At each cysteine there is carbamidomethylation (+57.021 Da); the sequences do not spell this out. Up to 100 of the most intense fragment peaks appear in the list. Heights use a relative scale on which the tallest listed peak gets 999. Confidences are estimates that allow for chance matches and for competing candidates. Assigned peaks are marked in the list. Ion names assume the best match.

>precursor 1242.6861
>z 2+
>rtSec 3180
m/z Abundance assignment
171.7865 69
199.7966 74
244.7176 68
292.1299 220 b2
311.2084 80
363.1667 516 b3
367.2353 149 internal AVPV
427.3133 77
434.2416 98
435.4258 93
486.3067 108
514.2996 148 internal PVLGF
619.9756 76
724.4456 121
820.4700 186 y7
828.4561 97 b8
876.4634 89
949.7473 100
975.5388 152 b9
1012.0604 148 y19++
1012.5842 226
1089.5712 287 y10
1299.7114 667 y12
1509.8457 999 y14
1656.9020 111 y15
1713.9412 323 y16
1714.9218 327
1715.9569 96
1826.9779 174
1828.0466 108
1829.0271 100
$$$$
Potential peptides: {"YQAVPVLGFPIPLPGDAFQVLSR": "high, 90%"}
Modifications: none
Elemental formula: C119H182N28O30
Precursor error: -0.0 ppm
Source protein: Uncharacterized protein (FEAC_14270, A0A0D8FU33)
Species: Ferrimicrobium acidiphilum
Precursor neutral mass: 2483.358 Da
Order not shown by the fragments: Y1-Q2, P5-L7, P10-I11, P12-L13, P14-D16, A17-R23

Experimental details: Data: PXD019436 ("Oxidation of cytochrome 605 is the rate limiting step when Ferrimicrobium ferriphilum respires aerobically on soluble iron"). The specimen is from Ferrimicrobium acidiphilum DSM 19497. Experimental condition: strain: DSM 19497; material: cells. Proteolysis: trypsin. Precursors were fragmented using HCD; instrument: Orbitrap Fusion.